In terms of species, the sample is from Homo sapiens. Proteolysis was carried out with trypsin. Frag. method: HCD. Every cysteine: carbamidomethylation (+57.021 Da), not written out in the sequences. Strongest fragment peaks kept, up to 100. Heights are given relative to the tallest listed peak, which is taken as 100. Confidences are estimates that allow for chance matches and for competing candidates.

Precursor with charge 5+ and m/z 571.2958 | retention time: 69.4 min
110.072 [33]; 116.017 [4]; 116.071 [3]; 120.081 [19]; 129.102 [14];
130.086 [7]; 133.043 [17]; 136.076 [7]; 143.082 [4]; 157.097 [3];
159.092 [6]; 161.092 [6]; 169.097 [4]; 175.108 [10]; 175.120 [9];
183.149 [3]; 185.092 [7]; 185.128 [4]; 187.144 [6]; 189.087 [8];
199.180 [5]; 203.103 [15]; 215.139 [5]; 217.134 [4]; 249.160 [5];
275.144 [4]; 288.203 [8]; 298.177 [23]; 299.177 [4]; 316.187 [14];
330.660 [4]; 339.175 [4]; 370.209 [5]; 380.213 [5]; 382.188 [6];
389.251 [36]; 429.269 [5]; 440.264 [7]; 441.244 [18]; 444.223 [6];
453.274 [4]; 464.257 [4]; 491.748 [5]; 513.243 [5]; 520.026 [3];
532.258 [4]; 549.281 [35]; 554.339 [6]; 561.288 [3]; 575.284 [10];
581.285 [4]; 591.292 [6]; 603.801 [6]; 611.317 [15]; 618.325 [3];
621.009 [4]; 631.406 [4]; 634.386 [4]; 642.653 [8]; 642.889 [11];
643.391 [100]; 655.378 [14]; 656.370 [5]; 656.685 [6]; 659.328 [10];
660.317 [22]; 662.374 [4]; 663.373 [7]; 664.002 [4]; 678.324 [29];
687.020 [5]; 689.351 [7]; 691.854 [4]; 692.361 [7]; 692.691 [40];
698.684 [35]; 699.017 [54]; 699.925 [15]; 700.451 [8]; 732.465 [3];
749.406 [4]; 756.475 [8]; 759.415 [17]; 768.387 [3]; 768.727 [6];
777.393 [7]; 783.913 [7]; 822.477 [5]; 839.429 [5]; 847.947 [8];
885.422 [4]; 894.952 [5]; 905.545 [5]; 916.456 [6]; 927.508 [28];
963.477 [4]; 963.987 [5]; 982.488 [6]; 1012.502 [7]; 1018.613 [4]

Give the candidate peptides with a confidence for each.
KWEFSVPFHQALNGFHPAPLCTIR, probability 99%

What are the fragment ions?
| m/z | ion |
|---|---|
| 110.072 | immonium H |
| 120.081 | immonium F |
| 133.043 | immonium C(cam) |
| 159.092 | immonium W |
| 169.097 | int(PA) |
| 175.120 | y1 |
| 185.128 | int(AL) |
| 187.144 | int(TI-CO) |
| 215.139 | int(TI) |
| 275.144 | y4^2 |
| 288.203 | y2 |
| 330.660 | b5-H2O^2 |
| 380.213 | y6^2 |
| 382.188 | int(PFH) |
| 389.251 | y3 |
| 444.223 | b3 |
| 464.257 | y8^2 |
| 532.258 | y4-NH3 |
| 549.281 | y4 |
| 581.285 | int(PFHQA) |
| 591.292 | b4 |
| 611.317 | y16^3 |
| 642.653 | b16^3 |
| 660.317 | b5-H2O |
| 678.324 | b5 |
| 691.854 | y12^2 |
| 692.361 | y12^2 M+1 |
| 692.691 | y18^3 |
| 698.684 | b18^3 |
| 699.017 | b18^3 M+1 |
| 759.415 | y6 |
| 768.727 | b20^3 |
| 777.393 | b6 |
| 783.913 | y14^2 |
| 839.429 | y15-NH3^2 |
| 847.947 | y15^2 |
| 894.952 | b15^2 |
| 927.508 | y8 |
| 963.477 | b16^2 |
| 963.987 | b16^2 M+1 |